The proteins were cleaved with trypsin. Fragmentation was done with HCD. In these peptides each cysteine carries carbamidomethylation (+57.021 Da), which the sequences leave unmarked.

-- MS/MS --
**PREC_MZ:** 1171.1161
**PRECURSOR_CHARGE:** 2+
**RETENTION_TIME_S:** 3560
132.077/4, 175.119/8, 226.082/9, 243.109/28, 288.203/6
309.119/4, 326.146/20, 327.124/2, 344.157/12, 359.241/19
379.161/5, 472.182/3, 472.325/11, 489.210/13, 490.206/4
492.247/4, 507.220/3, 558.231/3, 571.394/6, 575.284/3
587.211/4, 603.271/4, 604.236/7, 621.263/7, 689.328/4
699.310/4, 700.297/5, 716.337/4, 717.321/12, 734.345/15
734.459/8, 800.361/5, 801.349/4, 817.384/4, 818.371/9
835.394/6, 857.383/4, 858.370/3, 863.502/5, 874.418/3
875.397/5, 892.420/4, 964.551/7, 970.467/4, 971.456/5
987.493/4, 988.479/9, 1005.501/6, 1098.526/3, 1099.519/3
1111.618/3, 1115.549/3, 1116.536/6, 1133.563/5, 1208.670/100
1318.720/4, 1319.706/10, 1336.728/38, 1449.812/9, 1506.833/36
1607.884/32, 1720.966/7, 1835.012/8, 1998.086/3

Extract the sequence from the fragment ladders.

The precursor appears at m/z 1171.1161 with charge 2+; its neutral mass is 2340.218 Da.

y ladder from the C-terminus, baseline water + proton = 19.018:
y1 175.119: +156.101 = R
y2 288.203: +113.084 = L/I
y3 359.241: +71.038 = A
y4 472.325: +113.084 = L/I
y5 571.394: +99.069 = V
y6 734.459: +163.065 = Y
y7 863.502: +129.043 = E
y8 964.551: +101.049 = T
y9 1111.618: +147.067 = F
y10 1208.670: +97.052 = P
y11 1336.728: +128.058 = Q
y12 1449.812: +113.084 = L/I
y13 1506.833: +57.021 = G
y14 1607.884: +101.051 = T
y15 1720.966: +113.082 = L/I
y16 1835.012: +114.046 = N
y17 1998.086: +163.074 = Y
Remainder from the last y ion to MH+: 343.14 = a gap of unknown composition

Here is the b series, read from the N-terminus and starting from a proton (1.007):
b2 243.109: +242.102 = a mass that would fit N + Q
b3 344.157: +101.048 = T
b4 507.220: +163.063 = Y
b5 621.263: +114.043 = N
b6 734.345: +113.082 = L/I
b7 835.394: +101.049 = T
b8 892.420: +57.026 = G
b9 1005.501: +113.081 = L/I
b10 1133.563: +128.062 = Q

Sequence with mass gaps: (242.102 Da)TYNLTGLQPFTEYVLALR. Mass does not tell L from I, so L stands for either.

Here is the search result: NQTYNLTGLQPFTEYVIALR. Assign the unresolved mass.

NQ accounts for the 242.102 gap (calc. 242.102).
The whole peptide comes to 2340.211 Da, against 2340.218 measured.

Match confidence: 0.99
Fragment matches: y1 (175.12); b2-17 (226.08); b2 (243.11); y2 (288.20); b3-18 (326.15); b3 (344.16); y3 (359.24); int(TYN) (379.16); y4 (472.33); b4-18 (489.21); int(TYNL) (492.25); b4 (507.22); y5 (571.39); b5-17 (604.24); b5 (621.26); b6-18 (716.34); b6-17 (717.32); b6 (734.35); y6 (734.46); b7-18 (817.38); b7-17 (818.37); b7 (835.39); y7 (863.50); b8-17 (875.40); b8 (892.42); y8 (964.55); b9-18 (987.49); b9-17 (988.48); b9 (1005.50); y9 (1111.62); b10-18 (1115.55); b10-17 (1116.54); b10 (1133.56); y10 (1208.67); y11-18 (1318.72); y11-17 (1319.71); y11 (1336.73); y12 (1449.81); y13 (1506.83); y14 (1607.88); y15 (1720.97); y16 (1835.01); y17 (1998.09)